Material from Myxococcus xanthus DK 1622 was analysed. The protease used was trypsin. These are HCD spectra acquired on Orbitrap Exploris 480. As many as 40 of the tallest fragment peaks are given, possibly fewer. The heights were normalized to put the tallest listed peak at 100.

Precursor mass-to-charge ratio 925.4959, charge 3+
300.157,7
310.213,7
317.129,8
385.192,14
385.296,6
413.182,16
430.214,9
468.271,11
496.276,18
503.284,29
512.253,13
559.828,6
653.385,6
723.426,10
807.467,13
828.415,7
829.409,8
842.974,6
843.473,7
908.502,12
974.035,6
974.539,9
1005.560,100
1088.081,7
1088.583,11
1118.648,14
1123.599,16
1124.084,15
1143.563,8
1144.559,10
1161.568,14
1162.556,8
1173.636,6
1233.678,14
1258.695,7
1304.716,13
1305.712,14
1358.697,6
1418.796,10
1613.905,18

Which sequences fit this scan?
{"QMGLVADIFDAPVLADLPGQAAIGHVR": "secure"}

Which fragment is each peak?
468.271 y4+ | 723.426 y7+ | 908.502 y9+ | 1005.560 y10+ | 503.284 y10++ | 1118.648 y11+ | 559.828 y11++ | 1233.678 y12+ | 1304.716 y13+ | 1613.905 y16+ | 807.467 y16++ | 842.974 y17++ | 974.035 y19++ | 1088.081 y21++ | 1123.599 y22++ | 317.129 b3+ | 430.214 b4+ | 828.415 b8+ | 1161.568 b11+ | 413.182 b4-NH3+ | 512.253 b5-NH3+ | 1143.563 b11-H2O+ | 300.157 int(ADI) | 310.213 int(PVL) | 496.276 int(PVLAD) | 843.473 y17++ isotope | 974.539 y19++ isotope | 1088.583 y21++ isotope | 1144.559 b11-H2O+ isotope | 1305.712 y13+ isotope

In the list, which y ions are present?
y4, y7, y9, y10, y11, y12, y13, y16, y17, y19, y21 and y22.

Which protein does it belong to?
Amidophosphoribosyltransferase (purF, Q1DDB0), residues 63 to 89.

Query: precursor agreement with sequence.
Taking 925.4934 as the calculated m/z, the error equals +2.6 ppm.

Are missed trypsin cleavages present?
No, none.